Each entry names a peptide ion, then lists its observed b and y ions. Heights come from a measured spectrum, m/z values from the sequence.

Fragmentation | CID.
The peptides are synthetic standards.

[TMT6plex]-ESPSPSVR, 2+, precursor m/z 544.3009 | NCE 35
175.12 38 y1
229.64 32 y4++
273.16 2 y5++
274.19 10 y2
321.68 2 y6++
359.21 70 b1
361.22 3 y3
446.24 46 b2
458.27 20 y4
630.33 81 b4
642.36 61 y6
727.38 3 b5
729.39 100 y7
814.41 42 b6
913.48 55 b7

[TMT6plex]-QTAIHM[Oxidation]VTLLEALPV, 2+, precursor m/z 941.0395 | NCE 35
513.78 7 b7++
564.31 5 b8++
620.85 16 b9++
643.40 2 b4
677.39 14 b10++
711.90 5 y13++
741.91 70 b11++
777.43 100 b12++
780.46 5 b5
833.97 80 b13++
882.50 7 b14++
1026.56 2 b7

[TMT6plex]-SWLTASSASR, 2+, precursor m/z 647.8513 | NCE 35
262.15 3 y2
289.65 17 y6++
317.20 45 b1
333.19 7 y3
420.22 13 y4
489.75 6 y9++
503.28 50 b2
507.25 22 y5
578.29 31 y6
616.37 100 b3
679.34 83 y7
717.41 46 b4
788.45 40 b5
792.42 59 y8
875.48 32 b6
962.51 23 b7
978.50 73 y9
1033.55 19 b8
1120.58 33 b9

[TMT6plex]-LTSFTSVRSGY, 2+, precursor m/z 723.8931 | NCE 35
239.10 3 y2
326.13 5 y3
343.25 28 b1
444.30 14 b2
482.24 6 y4
531.33 17 b3
552.77 3 y10++
561.33 58 b8++
581.30 6 y5
604.85 12 b9++
633.36 20 b10++
668.34 9 y6
678.40 20 b4
769.38 16 y7
779.45 22 b5
866.48 26 b6
916.45 18 y8
965.55 16 b7
1003.48 34 y9
1104.53 100 y10

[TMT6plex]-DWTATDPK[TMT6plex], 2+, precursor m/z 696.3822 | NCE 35
345.20 5 b1
376.28 4 y1
473.33 98 y2
531.28 4 b2
588.36 2 y3
632.32 4 b3
703.36 3 b4
760.44 2 y5
804.41 3 b5
861.49 2 y6
919.44 100 b6
1047.57 3 y7